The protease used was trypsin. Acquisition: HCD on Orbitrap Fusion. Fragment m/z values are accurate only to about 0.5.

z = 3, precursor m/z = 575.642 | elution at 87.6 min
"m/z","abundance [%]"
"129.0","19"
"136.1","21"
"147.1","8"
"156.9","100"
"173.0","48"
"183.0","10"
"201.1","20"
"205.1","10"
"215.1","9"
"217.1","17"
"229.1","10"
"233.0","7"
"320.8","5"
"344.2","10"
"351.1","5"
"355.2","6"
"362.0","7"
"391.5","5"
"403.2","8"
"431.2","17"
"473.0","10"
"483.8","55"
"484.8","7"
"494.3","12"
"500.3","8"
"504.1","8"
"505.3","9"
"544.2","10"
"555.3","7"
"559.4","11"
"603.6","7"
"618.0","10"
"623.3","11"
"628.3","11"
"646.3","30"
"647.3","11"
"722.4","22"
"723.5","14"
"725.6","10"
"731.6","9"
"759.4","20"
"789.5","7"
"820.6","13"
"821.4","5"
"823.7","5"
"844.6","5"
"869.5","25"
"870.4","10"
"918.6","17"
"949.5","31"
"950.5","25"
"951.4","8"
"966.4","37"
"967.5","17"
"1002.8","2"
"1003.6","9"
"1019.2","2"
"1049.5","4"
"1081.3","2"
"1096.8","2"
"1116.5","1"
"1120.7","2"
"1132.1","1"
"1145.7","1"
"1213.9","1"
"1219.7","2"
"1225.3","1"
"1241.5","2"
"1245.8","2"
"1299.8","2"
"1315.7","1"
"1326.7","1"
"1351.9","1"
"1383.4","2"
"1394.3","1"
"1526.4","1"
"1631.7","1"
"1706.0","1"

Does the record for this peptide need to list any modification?
No modification to report.

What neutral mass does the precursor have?
Result 1723.904 Da; calc: (m/z − 1.00728) × 3.

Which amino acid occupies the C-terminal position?
K, lysine.

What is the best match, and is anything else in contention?
1. KSPIGYLPFVEICMK, secure

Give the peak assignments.
129.0: y1-18
136.1: Imm-Y
147.1: y1
156.9: b3^2
483.8: y8^2
494.3: y4
623.3: y5
628.3: b6-18
646.3: b6
647.3: b6 M+1
722.4: y6
759.4: b7
869.5: y7
870.4: y7 M+1
949.5: y8-17
966.4: y8
967.5: y8 M+1
1003.6: b9
1299.8: y11

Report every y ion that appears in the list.
y1, y4, y5, y6, y7, y8 and y11.